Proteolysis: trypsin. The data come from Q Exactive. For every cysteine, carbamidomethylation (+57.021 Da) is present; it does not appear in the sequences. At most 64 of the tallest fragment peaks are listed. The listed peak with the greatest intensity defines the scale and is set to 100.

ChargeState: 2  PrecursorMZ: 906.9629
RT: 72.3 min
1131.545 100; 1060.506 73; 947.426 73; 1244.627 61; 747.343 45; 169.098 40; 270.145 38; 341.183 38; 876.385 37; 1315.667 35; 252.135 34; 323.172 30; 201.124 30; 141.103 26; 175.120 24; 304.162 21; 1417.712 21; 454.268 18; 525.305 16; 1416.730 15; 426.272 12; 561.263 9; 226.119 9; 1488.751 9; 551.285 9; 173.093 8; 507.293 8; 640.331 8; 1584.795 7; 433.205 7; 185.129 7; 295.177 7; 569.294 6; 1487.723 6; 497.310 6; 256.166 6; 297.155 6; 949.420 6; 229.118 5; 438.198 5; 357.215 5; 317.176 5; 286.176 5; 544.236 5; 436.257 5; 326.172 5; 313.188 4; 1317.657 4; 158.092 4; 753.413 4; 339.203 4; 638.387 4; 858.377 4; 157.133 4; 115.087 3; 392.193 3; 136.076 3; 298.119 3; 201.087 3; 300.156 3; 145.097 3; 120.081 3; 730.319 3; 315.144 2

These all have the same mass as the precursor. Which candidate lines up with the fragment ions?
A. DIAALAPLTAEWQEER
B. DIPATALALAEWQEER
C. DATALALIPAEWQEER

B; DIPATALALAEWQEER. Per candidate, the matched b and y ions number 10 for A, 16 for B and 7 for C.

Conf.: confident, 99%
Marked peaks: 141.10: internal PA-CO; 145.10: internal AT-CO; 157.13: internal AL-CO; 158.09: y1-NH3; 169.10: internal PA; 173.09: internal AT; 175.12: y1; 185.13: internal AL; 201.09: internal AE; 201.12: a2; 229.12: b2; 252.14: internal PAT-H2O; 256.17: internal ALA; 270.15: internal PAT; 286.18: internal TAL; 304.16: y2; 315.14: internal WQ; 326.17: b3; 341.18: internal PATA; 357.22: internal ATAL; 433.21: y3; 454.27: internal PATAL; 525.31: internal PATALA; 544.24: y4-NH3; 551.29: b6-H2O; 561.26: y4; 569.29: b6; 730.32: y5-NH3; 747.34: y5; 753.41: b8; 858.38: y6-H2O; 876.39: y6; 947.43: y7; 1060.51: y8; 1131.55: y9; 1244.63: y10; 1315.67: y11; 1584.80: y14